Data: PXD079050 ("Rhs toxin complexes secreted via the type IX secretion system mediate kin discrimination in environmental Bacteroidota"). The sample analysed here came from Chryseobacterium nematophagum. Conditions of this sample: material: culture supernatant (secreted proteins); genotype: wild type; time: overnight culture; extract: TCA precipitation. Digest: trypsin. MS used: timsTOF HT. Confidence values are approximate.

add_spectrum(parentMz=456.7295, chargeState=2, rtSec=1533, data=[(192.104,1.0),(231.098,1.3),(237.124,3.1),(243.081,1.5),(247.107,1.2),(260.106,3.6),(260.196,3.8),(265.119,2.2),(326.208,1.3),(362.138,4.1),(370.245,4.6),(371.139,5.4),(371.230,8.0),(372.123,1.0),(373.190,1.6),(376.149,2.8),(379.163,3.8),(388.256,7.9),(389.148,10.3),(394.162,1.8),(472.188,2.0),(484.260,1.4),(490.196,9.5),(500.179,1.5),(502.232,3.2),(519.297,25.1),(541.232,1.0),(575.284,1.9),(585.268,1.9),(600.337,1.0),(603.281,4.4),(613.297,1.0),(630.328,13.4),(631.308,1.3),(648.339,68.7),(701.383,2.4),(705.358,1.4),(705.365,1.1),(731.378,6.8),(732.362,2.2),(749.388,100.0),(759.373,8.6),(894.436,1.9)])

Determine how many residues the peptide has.
7 residues.

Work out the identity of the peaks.
260.196 is y2+ +LK | 388.256 is y3+ +Q | 519.297 is y4+ +M | 648.339 is y5+ +E | 749.388 is y6+ +T | 265.119 is b2+ +YT | 394.162 is b3+ +E | 370.245 is y3-H2O+ | 371.230 is y3-NH3+ | 630.328 is y5-H2O+ | 631.308 is y5-NH3+ | 731.378 is y6-H2O+ | 732.362 is y6-NH3+ | 247.107 is b2-H2O+ | 376.149 is b3-H2O+ | 237.124 is a2+ | 231.098 is internal TE | 260.106 is internal MQ | 362.138 is internal TEM | 371.139 is internal EMQ-H2O | 373.190 is internal MQL | 389.148 is internal EMQ | 490.196 is internal TEMQ | 502.232 is internal EMQL

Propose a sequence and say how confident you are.
YTEMQLK
ID confidence: 0.99

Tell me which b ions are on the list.
b2 and b3.

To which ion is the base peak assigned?
The ion y6+ gives the peak at m/z 749.388; it corresponds to the last 6 residues (TEMQLK), charge 1+.

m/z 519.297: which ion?
The signal at m/z 519.297 is annotated y4+: the last 4 residues (MQLK), charge 1+.

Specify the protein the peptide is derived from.
Uncharacterized protein (D1631_15785, A0A3M7TIB7), residues 124 to 130 (other genes whose proteins hold it: 1).